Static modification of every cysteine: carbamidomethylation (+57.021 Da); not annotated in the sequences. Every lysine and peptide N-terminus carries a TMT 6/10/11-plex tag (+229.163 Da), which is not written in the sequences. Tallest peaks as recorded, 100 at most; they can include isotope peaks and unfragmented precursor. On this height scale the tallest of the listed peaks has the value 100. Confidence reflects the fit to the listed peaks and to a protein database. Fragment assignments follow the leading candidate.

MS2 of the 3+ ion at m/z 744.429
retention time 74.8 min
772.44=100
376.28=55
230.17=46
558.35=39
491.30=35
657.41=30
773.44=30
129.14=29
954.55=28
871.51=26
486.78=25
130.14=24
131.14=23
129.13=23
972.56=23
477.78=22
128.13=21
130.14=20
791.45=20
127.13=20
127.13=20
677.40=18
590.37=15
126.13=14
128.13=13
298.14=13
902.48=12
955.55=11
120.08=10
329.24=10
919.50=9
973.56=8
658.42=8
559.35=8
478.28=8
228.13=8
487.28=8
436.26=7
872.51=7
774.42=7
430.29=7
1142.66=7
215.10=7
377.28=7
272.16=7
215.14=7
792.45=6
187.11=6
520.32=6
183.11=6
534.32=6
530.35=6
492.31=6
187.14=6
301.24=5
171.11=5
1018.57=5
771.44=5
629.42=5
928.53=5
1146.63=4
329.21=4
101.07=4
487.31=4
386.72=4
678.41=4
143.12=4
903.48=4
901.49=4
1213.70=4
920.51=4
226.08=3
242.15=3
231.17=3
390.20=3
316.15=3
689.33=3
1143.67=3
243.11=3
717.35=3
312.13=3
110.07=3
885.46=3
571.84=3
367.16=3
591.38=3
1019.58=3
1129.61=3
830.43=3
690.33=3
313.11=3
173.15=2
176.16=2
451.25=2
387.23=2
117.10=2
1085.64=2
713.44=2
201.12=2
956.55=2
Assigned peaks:
* 376.28 = y1+ +K
* 491.30 = y2+ +D
* 590.37 = y3+ +V
* 677.40 = y4+ +S
* 791.45 = y5+ +N
* 919.50 = y6+ +Q
* 1018.57 = y7+ +V
* 1146.63 = y9+ +GA
* 901.49 = y16++
* 329.24 = b1+ +V
* 430.29 = b2+ +T
* 487.31 = b3+ +G
* 558.35 = b4+ +A
* 657.41 = b5+ +V
* 772.44 = b6+ +D
* 871.51 = b7+ +V
* 972.56 = b8+ +T
* 1085.64 = b9+ +L
* 1142.66 = b10+ +G
* 1213.70 = b11+ +A
* 774.42 = y5-NH3+
* 902.48 = y6-NH3+
* 451.25 = y6-H2O++
* 1129.61 = y9-NH3+
* 954.55 = b8-H2O+
* 301.24 = a1+
* 530.35 = a4+
* 629.42 = a5+
* 143.12 = int(AV-CO)
* 171.11 = int(AV)
* 183.11 = int(VT-H2O)
* 187.11 = int(SV)
* 187.14 = int(TL-CO)
* 201.12 = int(VT)
* 215.10 = int(VD)
* 215.14 = int(TL)
* 228.13 = int(VQ)
* 242.15 = int(LGA)
* 243.11 = int(QN)
* 272.16 = int(TLG)
* 298.14 = int(DVT-H2O)
* 316.15 = int(DVT)
* 101.07 = imm. Q
* 230.17 = cleaved tag
* 126.13 = reporter ion
* 127.13 = reporter ion
* 127.13 = reporter ion
* 128.13 = reporter ion
* 128.13 = reporter ion
* 129.13 = reporter ion
* 129.14 = reporter ion
* 130.14 = reporter ion
* 130.14 = reporter ion
* 131.14 = reporter ion
* 231.17 = cleaved tag 13C
* 377.28 = y1+ 13C
* 492.31 = y2+ 13C
* 559.35 = b4+ 13C
* 591.38 = y3+ 13C
* 658.42 = b5+ 13C
* 678.41 = y4+ 13C
* 773.44 = b6+ 13C
* 792.45 = y5+ 13C
* 872.51 = b7+ 13C
* 903.48 = y6-NH3+ 13C
* 920.51 = y6+ 13C
* 955.55 = b8-H2O+ 13C
* 956.55 = b8-H2O+ 13C2
* 973.56 = b8+ 13C
* 1019.58 = y7+ 13C
* 1143.67 = b10+ 13C
Candidates:
- VTGAVDVTLGAVQNSVDK (confidence 99%)
Formula: C91[13C]8H169N23[15N]2O32
Monoisotopic mass: 2230.2575 Da
Share of listed intensity explained: 86%
Bond coverage: 17 of 17
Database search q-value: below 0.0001
Protein match: Perilipin-3 (Plin3, Q9DBG5)
Location: 151-168
Neutral mass: 2230.265 Da

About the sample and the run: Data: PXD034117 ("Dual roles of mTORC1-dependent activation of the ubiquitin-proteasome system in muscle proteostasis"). Sample organism: Mus musculus. The sample: material: skeletal muscle. Proteins were proteolysed with trypsin. The peptides were measured on Q Exactive HF.